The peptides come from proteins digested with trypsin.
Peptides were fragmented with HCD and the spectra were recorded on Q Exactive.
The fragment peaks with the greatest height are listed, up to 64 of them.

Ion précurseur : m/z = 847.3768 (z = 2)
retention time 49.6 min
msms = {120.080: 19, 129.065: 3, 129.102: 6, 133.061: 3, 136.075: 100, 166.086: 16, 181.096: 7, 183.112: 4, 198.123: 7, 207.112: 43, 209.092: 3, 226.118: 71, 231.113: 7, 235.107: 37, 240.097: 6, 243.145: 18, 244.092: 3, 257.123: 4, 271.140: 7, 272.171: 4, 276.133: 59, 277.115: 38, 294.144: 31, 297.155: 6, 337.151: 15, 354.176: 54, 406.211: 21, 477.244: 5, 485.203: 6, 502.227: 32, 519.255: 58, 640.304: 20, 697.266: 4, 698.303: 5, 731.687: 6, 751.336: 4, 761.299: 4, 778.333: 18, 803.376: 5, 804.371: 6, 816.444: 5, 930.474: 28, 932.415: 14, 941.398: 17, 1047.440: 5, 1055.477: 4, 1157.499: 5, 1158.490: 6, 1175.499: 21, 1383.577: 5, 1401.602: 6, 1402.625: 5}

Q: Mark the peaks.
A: y1 +F (166.086) | y2 +Q (294.144) | y4 +PQ (519.255) | b2 +YA (235.107) | b4 +YK(gg) (640.304) | b5 +Y (803.376) | b6 +E (932.415) | b7 +D (1047.440) | b8 +Q (1175.499) | y2-H2O (276.133) | y2-NH3 (277.115) | y4-NH3 (502.227) | b10-NH3 (1383.577) | a2 (207.112) | internal QP-CO (198.123) | internal QP (226.118) | internal DQ (244.092) | internal QQ (257.123) | internal QPQ (354.176) | internal YK(gg) (406.211) | internal AYK(gg) (477.244) | Imm-F (120.080) | Imm-Y (136.075)

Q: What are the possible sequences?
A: YAYK(gg)YEDQPQQF
Estimated confidence: 99%

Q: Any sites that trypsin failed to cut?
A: None were missed.